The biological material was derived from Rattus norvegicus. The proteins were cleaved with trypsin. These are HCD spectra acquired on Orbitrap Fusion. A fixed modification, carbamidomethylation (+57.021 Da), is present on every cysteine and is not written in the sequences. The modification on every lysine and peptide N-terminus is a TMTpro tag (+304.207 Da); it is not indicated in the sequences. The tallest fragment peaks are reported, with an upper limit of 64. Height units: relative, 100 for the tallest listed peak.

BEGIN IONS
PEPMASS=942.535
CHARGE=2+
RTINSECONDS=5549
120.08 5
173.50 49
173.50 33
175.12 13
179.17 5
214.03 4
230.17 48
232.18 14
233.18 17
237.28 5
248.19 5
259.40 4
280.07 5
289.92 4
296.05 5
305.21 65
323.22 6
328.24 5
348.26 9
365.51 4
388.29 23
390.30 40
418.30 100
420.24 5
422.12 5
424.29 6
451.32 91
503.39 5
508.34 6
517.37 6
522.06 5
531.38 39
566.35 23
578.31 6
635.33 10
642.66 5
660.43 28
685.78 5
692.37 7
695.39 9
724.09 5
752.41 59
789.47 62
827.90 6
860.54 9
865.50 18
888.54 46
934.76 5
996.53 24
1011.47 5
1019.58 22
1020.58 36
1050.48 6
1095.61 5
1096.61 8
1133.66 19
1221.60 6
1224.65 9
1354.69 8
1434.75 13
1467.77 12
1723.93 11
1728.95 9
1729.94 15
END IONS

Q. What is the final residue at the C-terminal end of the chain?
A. Lysine (K)

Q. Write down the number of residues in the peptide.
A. Length: 11 residues.

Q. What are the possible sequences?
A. LIEEVMIGEDK (confidence 99%)

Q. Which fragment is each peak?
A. b1 418.30, y1 451.32, whole tag 305.21, b4 789.47, y4 752.41, b5 888.54, a1 390.30, b2 531.38, b3 660.43, y6 996.53, y2 566.35, b6 1019.58, y5 865.50, a5 860.54, y8 1224.65, y3 695.39, y7 1095.61, a2 503.39